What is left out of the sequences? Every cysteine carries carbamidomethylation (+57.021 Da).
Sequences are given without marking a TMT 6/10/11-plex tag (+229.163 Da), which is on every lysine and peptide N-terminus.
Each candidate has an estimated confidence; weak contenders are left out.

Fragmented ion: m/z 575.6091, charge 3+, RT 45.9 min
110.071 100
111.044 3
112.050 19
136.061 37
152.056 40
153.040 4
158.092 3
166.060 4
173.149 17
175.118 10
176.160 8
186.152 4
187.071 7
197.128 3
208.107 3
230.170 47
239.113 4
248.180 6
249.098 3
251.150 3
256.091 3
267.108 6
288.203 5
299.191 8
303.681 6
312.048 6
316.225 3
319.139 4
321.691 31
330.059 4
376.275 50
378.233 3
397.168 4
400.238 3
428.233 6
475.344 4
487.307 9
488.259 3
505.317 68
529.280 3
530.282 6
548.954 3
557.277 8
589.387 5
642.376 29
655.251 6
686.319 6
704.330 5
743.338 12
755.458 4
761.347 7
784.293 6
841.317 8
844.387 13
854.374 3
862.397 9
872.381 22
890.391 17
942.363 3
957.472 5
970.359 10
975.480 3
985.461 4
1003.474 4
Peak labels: 110.071: imm H; 187.071: internal-EG; 230.170: cleaved tag; 239.113: internal-HE-CO; 249.098: internal-HE-H2O; 251.150: internal-IH; 267.108: internal-HE; 321.691: y3 2+; 376.275: y1; 378.233: y4 2+; 397.168: b1; 428.233: b2-H3PO4; 487.307: y2-H2O; 505.317: y2; 557.277: b3-H3PO4; 642.376: y3; 655.251: b3; 686.319: b4-H3PO4; 743.338: b5-H3PO4; 755.458: y4; 784.293: b4; 841.317: b5; 872.381: b6-H3PO4; 942.363: a6; 970.359: b6; 985.461: b7-H3PO4
Candidate sequences: {"S[Phospho]EEEGEIHEK": "99%"}
Mods: phosphorylation on S1 | Molecular formula: C64[13C]8H116N15[15N]2O29P | Cleavages seen: 8 of 9 | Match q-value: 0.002 | Protein: Serine/threonine-protein kinase PRP4 homolog (PRP4K, Q13523) | Position in protein: 144-153 | Organism: Homo sapiens | Observed mass: 1723.805 Da | Specificity: one end was not made by the enzyme | Residues the ladder does not order: none

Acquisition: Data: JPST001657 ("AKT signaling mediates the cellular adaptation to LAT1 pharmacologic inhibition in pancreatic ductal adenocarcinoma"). Material from Homo sapiens was analysed. Proteins were digested with trypsin. Spectrometer: Q Exactive.